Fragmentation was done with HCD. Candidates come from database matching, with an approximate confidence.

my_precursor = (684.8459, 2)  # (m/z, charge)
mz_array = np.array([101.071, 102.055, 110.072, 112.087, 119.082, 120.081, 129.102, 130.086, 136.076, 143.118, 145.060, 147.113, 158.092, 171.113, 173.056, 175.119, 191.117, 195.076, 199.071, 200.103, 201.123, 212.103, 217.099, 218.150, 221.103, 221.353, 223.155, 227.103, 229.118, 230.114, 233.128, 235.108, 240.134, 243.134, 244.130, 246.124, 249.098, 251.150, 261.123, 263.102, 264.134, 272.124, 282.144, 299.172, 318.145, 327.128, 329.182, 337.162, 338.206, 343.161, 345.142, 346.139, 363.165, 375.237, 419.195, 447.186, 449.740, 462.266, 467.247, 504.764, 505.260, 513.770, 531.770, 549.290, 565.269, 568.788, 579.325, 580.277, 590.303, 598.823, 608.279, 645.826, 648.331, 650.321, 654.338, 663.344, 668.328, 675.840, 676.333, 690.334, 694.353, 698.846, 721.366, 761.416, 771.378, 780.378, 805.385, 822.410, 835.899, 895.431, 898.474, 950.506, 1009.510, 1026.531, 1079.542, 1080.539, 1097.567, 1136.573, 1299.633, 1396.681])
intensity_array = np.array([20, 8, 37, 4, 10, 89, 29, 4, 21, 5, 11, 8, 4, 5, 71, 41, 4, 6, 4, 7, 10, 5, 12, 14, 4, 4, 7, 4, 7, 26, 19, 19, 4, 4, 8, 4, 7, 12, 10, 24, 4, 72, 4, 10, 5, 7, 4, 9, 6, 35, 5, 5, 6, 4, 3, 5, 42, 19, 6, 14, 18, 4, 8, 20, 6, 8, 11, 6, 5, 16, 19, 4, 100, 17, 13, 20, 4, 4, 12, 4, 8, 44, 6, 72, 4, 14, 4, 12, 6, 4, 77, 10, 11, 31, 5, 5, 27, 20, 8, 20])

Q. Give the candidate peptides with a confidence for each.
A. [Carbamyl]-EVAQHLGESTVR (0.99)

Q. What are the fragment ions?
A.
| m/z | ion |
|---|---|
| 101.07 | imm(Q) |
| 102.06 | imm(E) |
| 110.07 | imm(H) |
| 112.09 | imm(R-NH3) |
| 143.12 | int. VA-CO |
| 145.06 | a1 |
| 158.09 | y1-NH3 |
| 171.11 | int. VA |
| 173.06 | b1 |
| 175.12 | y1 |
| 200.10 | int. AQ |
| 201.12 | int. TV |
| 223.16 | int. HL-CO |
| 244.13 | a2 |
| 251.15 | int. HL |
| 272.12 | b2 |
| 299.17 | int. VAQ |
| 337.16 | int. AQH |
| 343.16 | b3 |
| 375.24 | y3 |
| 449.74 | y8++ |
| 462.27 | y4 |
| 504.76 | y9-H2O++ |
| 505.26 | y9-NH3++ |
| 513.77 | y9++ |
| 549.29 | y10++ |
| 590.30 | y11-NH3++ |
| 598.82 | y11++ |
| 608.28 | b5 |
| 648.33 | y6 |
| 675.84 | prec-H2O++ |
| 676.33 | prec-NH3++ |
| 721.37 | b6 |
| 761.42 | y7 |
| 898.47 | y8 |
| 1009.51 | y9-NH3 |
| 1026.53 | y9 |
| 1080.54 | y10-NH3 |
| 1097.57 | y10 |

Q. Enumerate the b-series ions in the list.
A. b1, b2, b3, b5 and b6.

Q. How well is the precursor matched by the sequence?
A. The theoretical value, m/z 684.8469, yields a relative error of -1.5 ppm.

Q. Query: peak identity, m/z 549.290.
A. m/z 549.290 is due to y10++, that is, the last 10 residues (AQHLGESTVR), charge 2+.